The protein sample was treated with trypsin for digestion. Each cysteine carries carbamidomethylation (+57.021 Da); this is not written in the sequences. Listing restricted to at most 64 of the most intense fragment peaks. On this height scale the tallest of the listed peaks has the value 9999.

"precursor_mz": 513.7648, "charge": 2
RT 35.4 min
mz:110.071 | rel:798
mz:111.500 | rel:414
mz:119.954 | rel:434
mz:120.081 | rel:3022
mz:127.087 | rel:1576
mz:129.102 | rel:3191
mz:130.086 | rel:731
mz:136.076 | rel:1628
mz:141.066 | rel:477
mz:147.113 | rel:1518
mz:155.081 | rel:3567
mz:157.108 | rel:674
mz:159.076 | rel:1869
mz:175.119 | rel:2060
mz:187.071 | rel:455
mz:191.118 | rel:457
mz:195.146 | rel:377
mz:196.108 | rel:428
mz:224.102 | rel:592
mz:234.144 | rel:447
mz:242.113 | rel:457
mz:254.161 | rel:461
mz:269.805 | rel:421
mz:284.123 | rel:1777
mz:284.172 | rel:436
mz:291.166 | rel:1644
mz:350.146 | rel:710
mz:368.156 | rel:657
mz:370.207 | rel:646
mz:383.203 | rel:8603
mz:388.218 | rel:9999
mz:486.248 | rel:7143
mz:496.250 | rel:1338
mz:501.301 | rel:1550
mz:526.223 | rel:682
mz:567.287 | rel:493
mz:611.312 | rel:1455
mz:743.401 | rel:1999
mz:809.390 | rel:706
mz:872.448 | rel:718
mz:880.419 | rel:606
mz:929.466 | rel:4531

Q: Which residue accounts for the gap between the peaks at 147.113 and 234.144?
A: Observed 87.031, residue mass 87.032, matched to serine (S).

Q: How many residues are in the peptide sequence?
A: 11 residues in total.

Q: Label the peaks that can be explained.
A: a2+ = 127.087 | y1-H2O+ = 129.102 | y1-NH3+ = 130.086 | y1+ = 147.113 | b2+ = 155.081 | int. GE-CO = 159.076 | int. GE = 187.071 | int. PGS-H2O = 224.102 | y2+ = 234.144 | int. PGS = 242.113 | b3+ = 284.123 | y3+ = 291.166 | y4-H2O+ = 370.207 | y4+ = 388.218 | y5+ = 501.301 | b6+ = 526.223 | y8+ = 743.401 | y9+ = 872.448 | b10+ = 880.419 | y10+ = 929.466

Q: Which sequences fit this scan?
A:
1. PGEGGQLPGSK 0.99

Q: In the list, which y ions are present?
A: y1, y2, y3, y4, y5, y8, y9 and y10.

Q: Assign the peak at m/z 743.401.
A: m/z 743.401 is y8+: the last 8 residues (GGQLPGSK), charge 1+.

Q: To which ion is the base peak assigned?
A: m/z 388.218 is labelled y4+, which refers to the last 4 residues (PGSK), charge 1+.

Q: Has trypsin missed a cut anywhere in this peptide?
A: It has none.